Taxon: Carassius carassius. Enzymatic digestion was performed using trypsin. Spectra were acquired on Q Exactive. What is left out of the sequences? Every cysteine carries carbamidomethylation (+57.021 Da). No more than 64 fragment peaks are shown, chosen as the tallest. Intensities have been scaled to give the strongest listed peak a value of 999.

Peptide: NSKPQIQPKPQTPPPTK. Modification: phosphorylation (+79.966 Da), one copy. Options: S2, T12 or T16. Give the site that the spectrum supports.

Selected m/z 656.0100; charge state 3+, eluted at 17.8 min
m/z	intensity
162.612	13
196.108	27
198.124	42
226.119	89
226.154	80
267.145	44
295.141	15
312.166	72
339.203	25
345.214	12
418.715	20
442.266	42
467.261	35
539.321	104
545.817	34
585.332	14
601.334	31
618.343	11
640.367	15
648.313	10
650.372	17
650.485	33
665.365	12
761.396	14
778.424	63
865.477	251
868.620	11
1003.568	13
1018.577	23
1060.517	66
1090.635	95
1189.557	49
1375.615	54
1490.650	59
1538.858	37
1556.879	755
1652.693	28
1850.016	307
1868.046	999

y8 at 865.477, y10 at 1090.635 and y14 at 1556.879: consistent with S2, not with T12. For y5 at 539.321, y8 at 865.477 and y14 at 1556.879, S2 gives a match and placement on T16 gives none. Modified at S2: NS(+79.97)KPQIQPKPQTPPPTK.

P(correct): 0.99
What each peak is: 1556.879 (y14) | 865.477 (y8) | 539.321 (y5) | 1090.635 (y10) | 226.119 (PQ internal) | 226.154 (KP internal) | 312.166 (b3-H3PO4) | 778.424 (b7-H3PO4) | 442.266 (y4) | 198.124 (PQ-CO internal) | 1538.858 (y14-H2O) | 467.261 (PQIQ internal) | 545.817 (y10++) | 601.334 (y11-NH3++) | 339.203 (PQI internal) | 640.367 (y6) | 1003.568 (b9-H3PO4) | 665.365 (b12-H3PO4++) | 345.214 (y3)